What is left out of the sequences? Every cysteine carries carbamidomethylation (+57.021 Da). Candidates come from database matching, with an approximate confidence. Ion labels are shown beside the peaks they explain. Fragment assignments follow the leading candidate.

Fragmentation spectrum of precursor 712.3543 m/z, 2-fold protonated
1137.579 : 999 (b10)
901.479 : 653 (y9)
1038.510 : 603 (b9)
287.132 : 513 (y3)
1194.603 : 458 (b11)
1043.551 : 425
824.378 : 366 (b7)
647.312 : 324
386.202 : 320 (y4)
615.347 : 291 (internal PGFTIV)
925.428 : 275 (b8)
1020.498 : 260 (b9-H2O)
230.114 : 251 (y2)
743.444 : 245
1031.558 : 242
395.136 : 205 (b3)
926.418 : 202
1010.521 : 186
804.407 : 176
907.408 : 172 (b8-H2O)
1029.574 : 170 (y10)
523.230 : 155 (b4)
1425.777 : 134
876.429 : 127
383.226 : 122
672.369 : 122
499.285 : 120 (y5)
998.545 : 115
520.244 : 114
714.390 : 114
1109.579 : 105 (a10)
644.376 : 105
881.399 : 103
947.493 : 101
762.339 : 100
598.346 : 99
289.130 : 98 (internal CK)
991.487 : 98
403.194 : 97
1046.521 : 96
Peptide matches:
1. FSCKPGFTIVGPN (99%)
Modifications: only the fixed ones; Formula: C65H98N16O18S; Mass error: -1.8 ppm; Matched intensity: 64%; Bond coverage: 7 of 12; Protein's organism: Homo sapiens; Residues the ladder does not order: F1-C3, P5-F7, P12-N13

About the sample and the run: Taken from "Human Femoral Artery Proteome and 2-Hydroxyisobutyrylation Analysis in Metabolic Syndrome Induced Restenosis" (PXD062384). Sample source (organism): Homo sapiens. Protease for the digest: trypsin. Analysis was carried out on timsTOF Pro. Fragment m/z values are singly charged equivalents where a charge could be assigned, and as recorded otherwise.